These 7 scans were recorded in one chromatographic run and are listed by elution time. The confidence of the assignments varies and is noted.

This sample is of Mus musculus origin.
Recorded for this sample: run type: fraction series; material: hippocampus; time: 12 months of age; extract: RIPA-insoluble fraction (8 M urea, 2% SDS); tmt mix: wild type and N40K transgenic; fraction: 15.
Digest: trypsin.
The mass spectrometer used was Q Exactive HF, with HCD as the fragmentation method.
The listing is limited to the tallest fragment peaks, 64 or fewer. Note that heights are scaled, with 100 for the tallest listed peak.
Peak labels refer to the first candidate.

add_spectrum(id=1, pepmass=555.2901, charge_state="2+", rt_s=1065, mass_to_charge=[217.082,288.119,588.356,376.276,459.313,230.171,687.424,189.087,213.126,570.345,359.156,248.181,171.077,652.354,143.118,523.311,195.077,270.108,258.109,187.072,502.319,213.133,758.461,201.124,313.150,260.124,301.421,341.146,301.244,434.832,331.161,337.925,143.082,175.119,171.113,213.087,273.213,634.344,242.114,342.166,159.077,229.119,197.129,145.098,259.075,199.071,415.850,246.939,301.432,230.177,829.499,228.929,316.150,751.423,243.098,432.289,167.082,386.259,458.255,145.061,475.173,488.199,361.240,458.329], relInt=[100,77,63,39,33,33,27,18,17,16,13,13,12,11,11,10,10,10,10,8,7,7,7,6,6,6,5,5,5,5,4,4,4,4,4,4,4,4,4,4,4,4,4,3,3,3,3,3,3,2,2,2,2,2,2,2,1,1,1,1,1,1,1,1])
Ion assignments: y1 +K[TMT6plex] (376.276), y2 +M[Oxidation] (523.311), y3 +E (652.354), y4 +V (751.423), b2 +TD (217.082), b3 +A (288.119), b4 +A (359.156), y2-CH4SO (459.313), y3-CH4SO (588.356), y3-H2O (634.344), y4-CH4SO (687.424), y5-CH4SO (758.461), y6-CH4SO (829.499), b2-H2O (199.071), b3-H2O (270.108), b4-H2O (341.146), a2 (189.087), a3 (260.124), a4 (331.161), AA internal (143.082), AV-CO internal (143.118), DA-CO internal (159.077), AV internal (171.113), DA internal (187.072), VE-CO internal (201.124), VE internal (229.119), DAA internal (258.109), tag ion (230.171)
Sequence: TDAAVEM[Oxidation]K[TMT6plex]
How sure: secure, 99%

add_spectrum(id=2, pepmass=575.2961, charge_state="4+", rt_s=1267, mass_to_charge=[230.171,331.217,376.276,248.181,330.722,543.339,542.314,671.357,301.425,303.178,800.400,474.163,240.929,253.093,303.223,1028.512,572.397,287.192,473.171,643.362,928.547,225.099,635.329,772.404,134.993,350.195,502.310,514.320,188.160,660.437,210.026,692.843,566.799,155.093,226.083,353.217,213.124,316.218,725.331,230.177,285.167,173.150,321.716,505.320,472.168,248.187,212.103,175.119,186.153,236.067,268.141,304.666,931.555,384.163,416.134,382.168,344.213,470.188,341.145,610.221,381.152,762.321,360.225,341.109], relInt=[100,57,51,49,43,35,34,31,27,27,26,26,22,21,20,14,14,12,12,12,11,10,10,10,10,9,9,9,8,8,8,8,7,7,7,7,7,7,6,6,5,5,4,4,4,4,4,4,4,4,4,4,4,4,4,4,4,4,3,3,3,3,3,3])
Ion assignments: y1 +K[TMT6plex] (376.276), y3 +QR (660.437), y3++ (330.722), y7++ (566.799), y8++ +H (635.329), y9++ +D (692.843), b1 +[TMT6plex]-T (331.217), b3 +PN (542.314), b4 +E (671.357), b5 +E (800.400), b7 +ID (1028.512), a1 (303.223), a3 (514.320), a4 (643.362), a5 (772.404), PNE internal (341.145), DHQ internal (381.152), PNEE internal (470.188), tag ion (230.171)
Sequence: [TMT6plex]-TPNEEIDHQNDDQRK[TMT6plex] via the M+1 peak
How sure: secure, 99%

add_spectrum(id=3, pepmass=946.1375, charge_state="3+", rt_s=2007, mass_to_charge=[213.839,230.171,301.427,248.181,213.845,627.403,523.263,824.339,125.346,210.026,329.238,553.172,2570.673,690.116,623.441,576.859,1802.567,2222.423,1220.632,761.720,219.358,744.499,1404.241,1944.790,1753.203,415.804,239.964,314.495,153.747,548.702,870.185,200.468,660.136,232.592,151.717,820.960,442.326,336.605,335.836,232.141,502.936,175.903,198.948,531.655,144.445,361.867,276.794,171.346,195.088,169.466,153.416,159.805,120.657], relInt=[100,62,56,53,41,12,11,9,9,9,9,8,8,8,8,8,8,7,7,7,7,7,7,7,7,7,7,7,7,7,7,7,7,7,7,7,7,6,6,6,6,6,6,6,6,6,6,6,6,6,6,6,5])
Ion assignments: y2 +GR (232.141), y4 +QY (523.263), b1 +[TMT6plex]-V (329.238), b2 +L (442.326), b4 +GQ (627.403), tag ion (230.171)
Sequence: [TMT6plex]-VLGQLHGGPSSC[Carbamidomethyl]SATGTNRSDQYGR via the M+2 peak
How sure: uncertain, 60%

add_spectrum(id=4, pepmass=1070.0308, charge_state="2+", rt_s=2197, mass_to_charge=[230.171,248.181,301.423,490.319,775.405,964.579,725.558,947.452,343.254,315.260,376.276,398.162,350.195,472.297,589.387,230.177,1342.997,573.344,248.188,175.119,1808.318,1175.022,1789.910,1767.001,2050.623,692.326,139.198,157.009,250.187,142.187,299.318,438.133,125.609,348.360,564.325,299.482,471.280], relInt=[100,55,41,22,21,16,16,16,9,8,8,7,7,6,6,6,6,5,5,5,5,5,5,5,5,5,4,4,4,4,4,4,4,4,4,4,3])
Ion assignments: y1 +K[TMT6plex] (376.276), y2 +N (490.319), y3 +V (589.387), b1 +[TMT6plex]-L (343.254), b2 +E (472.297), b3 +T (573.344), b5 +SD (775.405), b7 +GD (947.452), a1 (315.260), tag ion (230.171)
Sequence: [TMT6plex]-LETSDGDEEGSAEVNK[TMT6plex] via the M+1 peak
How sure: secure, 99%

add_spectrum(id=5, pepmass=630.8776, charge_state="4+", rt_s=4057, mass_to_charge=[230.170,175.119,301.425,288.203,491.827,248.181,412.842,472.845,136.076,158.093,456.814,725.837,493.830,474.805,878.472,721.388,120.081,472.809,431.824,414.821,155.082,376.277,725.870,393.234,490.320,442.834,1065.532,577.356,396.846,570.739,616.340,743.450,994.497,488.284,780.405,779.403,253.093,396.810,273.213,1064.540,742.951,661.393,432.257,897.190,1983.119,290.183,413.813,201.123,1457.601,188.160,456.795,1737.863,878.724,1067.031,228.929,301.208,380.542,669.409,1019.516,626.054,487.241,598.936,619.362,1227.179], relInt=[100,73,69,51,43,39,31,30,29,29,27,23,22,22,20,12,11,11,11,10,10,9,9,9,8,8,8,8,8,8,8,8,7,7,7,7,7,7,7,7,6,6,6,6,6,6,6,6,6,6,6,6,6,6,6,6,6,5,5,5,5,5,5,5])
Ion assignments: y1 +R (175.119), y2 +L (288.203), y4 +AE (488.284), y5 +Q (616.340), y6 +Y (779.403), y7 +V (878.472), y9 +AD (1064.540), b1 +[TMT6plex]-A (301.208), y1-NH3 (158.093), a1 (273.213), immonium Y (136.076), tag ion (230.170), y6 13C (780.405)
Sequence: [TMT6plex]-AK[TMT6plex]EPTK[TMT6plex]LADVYQAELR via the M+1 peak
How sure: secure, 99%

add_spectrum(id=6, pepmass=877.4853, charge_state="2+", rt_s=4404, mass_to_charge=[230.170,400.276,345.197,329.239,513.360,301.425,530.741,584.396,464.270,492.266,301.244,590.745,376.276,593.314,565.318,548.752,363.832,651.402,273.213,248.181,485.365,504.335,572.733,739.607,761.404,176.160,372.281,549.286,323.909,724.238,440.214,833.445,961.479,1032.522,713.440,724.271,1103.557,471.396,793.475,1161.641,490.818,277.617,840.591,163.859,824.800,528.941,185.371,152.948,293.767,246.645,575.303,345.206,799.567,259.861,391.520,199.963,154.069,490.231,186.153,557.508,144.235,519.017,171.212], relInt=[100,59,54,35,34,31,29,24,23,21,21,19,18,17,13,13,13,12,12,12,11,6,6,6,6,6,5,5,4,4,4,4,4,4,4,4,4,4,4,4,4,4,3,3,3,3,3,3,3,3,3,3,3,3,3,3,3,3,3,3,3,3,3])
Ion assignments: y1 +K[TMT6plex] (376.276), y2 +Q (504.335), y3 +F (651.402), y5 +AA (793.475), y9 (1161.641), b1 +[TMT6plex]-D (345.197), b2 +F (492.266), b3 +T (593.314), b5 +PA (761.404), b7 +AQ[Deamidated] (961.479), b8 +A (1032.522), b9 +A (1103.557), b3-H2O (575.303), a2 (464.270), a3 (565.318), PAAQ[Deamidated]A internal (440.214), tag ion (230.170)
Sequence: [TMT6plex]-DFTPAAQ[Deamidated]AAFQK[TMT6plex]
How sure: secure, 98%

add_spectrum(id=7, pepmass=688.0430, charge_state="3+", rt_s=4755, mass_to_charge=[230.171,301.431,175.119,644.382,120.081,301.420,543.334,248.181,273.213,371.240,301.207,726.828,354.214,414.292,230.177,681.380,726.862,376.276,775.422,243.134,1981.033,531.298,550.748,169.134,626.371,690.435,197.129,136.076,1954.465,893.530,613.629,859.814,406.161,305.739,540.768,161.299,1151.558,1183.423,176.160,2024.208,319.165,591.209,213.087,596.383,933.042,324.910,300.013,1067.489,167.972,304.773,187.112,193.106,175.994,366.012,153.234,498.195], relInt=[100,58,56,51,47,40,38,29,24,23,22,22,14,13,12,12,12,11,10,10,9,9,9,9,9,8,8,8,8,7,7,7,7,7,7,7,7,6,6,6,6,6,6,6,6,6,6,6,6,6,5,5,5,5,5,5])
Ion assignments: y1 +R (175.119), y3 +PV (371.240), b1 +[TMT6plex]-A (301.207), b2 +L (414.292), b3 +E (543.334), b4 +T (644.382), b5 +M (775.422), b8 +NFD (1151.558), y3-NH3 (354.214), y6-NH3 (681.380), y8-NH3 (893.530), b4-H2O (626.371), a1 (273.213), immonium F (120.081), tag ion (230.171)
Sequence: [TMT6plex]-ALETMNFDVINGRPVR via the M+1 peak
How sure: secure, 99%